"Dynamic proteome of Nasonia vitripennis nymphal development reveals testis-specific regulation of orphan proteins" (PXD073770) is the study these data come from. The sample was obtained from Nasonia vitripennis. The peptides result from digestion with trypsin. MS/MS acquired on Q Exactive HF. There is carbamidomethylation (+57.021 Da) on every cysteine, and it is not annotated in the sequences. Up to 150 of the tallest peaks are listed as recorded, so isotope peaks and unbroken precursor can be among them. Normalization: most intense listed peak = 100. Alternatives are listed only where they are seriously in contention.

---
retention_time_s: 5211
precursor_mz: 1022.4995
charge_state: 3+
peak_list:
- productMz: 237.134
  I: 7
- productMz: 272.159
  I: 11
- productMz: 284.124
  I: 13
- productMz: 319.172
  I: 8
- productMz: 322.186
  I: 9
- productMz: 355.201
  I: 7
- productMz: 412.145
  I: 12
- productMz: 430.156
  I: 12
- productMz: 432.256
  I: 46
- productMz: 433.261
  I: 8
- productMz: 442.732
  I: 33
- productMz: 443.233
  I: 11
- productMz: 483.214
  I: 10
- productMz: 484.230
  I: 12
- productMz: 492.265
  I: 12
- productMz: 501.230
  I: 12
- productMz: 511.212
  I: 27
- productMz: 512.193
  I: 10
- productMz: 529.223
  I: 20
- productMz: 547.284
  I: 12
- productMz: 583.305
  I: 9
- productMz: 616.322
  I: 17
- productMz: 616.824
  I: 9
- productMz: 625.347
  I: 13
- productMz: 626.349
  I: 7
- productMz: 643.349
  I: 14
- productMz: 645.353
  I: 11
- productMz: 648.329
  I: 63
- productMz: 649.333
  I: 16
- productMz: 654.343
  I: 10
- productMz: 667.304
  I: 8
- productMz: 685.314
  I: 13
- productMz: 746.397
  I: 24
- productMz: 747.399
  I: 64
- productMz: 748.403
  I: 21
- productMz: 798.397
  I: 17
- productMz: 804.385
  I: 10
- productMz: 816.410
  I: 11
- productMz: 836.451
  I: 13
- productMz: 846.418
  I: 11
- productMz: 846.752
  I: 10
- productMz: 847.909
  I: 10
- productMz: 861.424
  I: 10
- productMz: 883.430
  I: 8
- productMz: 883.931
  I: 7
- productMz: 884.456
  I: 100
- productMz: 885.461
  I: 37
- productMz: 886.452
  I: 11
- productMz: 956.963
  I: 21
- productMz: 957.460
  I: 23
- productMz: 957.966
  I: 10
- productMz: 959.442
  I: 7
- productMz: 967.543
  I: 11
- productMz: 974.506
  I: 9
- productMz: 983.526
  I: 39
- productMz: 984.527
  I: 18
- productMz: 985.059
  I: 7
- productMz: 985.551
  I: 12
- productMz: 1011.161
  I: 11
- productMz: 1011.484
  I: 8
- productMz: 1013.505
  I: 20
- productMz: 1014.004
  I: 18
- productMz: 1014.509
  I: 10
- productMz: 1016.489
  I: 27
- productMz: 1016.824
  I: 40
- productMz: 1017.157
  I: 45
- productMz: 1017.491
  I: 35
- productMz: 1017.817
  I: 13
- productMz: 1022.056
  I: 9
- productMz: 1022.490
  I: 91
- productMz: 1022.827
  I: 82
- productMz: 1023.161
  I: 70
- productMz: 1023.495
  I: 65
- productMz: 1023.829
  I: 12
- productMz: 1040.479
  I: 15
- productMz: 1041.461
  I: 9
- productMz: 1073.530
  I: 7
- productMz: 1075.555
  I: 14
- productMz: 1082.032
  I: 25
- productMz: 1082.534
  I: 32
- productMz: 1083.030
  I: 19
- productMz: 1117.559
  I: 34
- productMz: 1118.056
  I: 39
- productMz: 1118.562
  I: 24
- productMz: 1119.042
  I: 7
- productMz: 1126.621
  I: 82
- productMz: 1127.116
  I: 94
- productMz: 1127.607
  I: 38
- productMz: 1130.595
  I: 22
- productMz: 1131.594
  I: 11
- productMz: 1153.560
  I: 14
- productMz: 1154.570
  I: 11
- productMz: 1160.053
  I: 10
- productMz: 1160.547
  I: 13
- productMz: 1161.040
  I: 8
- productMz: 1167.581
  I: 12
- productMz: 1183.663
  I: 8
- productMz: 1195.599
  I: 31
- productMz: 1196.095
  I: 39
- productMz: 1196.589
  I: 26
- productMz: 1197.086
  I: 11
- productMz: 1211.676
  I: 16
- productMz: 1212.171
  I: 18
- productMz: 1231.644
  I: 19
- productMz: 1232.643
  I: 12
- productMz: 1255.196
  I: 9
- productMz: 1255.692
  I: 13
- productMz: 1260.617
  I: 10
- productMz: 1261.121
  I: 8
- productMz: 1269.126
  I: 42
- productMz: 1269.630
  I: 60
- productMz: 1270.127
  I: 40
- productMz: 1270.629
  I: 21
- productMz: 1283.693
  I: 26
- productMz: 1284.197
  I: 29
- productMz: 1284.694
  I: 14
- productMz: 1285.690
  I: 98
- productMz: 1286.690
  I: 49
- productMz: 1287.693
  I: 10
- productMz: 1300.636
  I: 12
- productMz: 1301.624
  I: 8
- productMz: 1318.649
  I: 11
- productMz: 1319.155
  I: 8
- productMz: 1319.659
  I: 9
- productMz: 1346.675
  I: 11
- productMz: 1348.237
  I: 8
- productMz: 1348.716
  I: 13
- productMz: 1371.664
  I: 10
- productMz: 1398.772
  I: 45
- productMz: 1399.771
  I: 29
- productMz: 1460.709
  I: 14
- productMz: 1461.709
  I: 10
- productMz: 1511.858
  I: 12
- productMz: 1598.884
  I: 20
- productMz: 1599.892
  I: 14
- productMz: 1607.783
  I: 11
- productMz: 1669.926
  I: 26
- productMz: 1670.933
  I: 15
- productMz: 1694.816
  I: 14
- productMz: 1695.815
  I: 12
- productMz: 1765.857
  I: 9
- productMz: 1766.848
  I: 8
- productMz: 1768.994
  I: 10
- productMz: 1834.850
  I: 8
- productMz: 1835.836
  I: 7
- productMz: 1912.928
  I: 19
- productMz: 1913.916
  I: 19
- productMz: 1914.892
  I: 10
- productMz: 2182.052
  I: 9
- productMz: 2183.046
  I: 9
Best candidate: EGENVFGVAHIFASFNDTFVHVTDLSGR
ID confidence: 99%
PTMs: none
Share of listed intensity explained: 64%
Source protein: 40S ribosomal protein S14 (100118332, A0A7M7G7M3)
Neutral mass: 3064.477 Da
Ion assignments:
319.172,y(3)
432.256,y(4)
547.284,y(5)
648.329,y(6)
747.399,y(7)
884.456,y(8)
442.732,y(8) 2+
983.526,y(9)
492.265,y(9) 2+
1130.595,y(10)
1231.644,y(11)
616.322,y(11) 2+
1346.675,y(12)
1460.709,y(13)
1607.783,y(14)
804.385,y(14) 2+
1694.816,y(15)
847.909,y(15) 2+
1765.857,y(16)
883.430,y(16) 2+
1912.928,y(17)
956.963,y(17) 2+
1013.505,y(18) 2+
1082.032,y(19) 2+
1117.559,y(20) 2+
1195.599,y(22) 2+
1269.126,y(23) 2+
430.156,b(4)
529.223,b(5)
1040.479,b(10)
1153.560,b(11)
1300.636,b(12)
1371.664,b(13)
1834.850,b(17)
2182.052,b(20)
1160.053,b(21) 2+
1073.530,y(19)-NH3 2+
1260.617,y(23)-NH3 2+
412.145,b(4)-H2O
511.212,b(5)-H2O
512.193,b(5)-NH3
959.442,b(18)-H2O 2+
501.230,a(5)
1016.489,precursor-H2O 3+
1022.490,precursor 3+
237.134,internal-VH
322.186,internal-AHI
433.261,y(4) isotope
443.233,y(8) 2+ isotope
616.824,y(11) 2+ isotope
649.333,y(6) isotope
748.403,y(7) isotope
883.931,y(16) 2+ isotope
885.461,y(8) isotope
957.460,y(17) 2+ isotope
957.966,y(17) 2+ 2nd isotope
984.527,y(9) isotope
1014.004,y(18) 2+ isotope
1014.509,y(18) 2+ 2nd isotope
1016.824,precursor-H2O 3+ isotope
1017.157,precursor-H2O 3+ 2nd isotope
1017.491,precursor-H2O 3+ 3rd isotope
1022.827,precursor 3+ isotope
1023.161,precursor 3+ 2nd isotope
1023.495,precursor 3+ 3rd isotope
1082.534,y(19) 2+ isotope
1083.030,y(19) 2+ 2nd isotope
1118.056,y(20) 2+ isotope
1118.562,y(20) 2+ 2nd isotope
1131.594,y(10) isotope
1154.570,b(11) isotope
1160.547,b(21) 2+ isotope
1161.040,b(21) 2+ 2nd isotope
1196.095,y(22) 2+ isotope
1196.589,y(22) 2+ 2nd isotope
1197.086,y(22) 2+ 3rd isotope
1232.643,y(11) isotope
1261.121,y(23)-NH3 2+ isotope
1269.630,y(23) 2+ isotope
1270.127,y(23) 2+ 2nd isotope
1270.629,y(23) 2+ 3rd isotope
1461.709,y(13) isotope
1695.815,y(15) isotope
1766.848,y(16) isotope
1913.916,y(17) isotope
2183.046,b(20) isotope
Likely also present: SLATEGSGLPADSLVASILPITLDTPMNRK/3 at m/z 1023.22, with b(3) 272.159, y(5) 645.353, y(6) 746.397, b(9) 816.410, y(7) 861.424, y(8) 974.506, y(9) 1075.555, y(11) 1285.690, y(12) 1398.772, y(13) 1511.858, y(14) 1598.884, y(15) 1669.926, y(16) 1768.994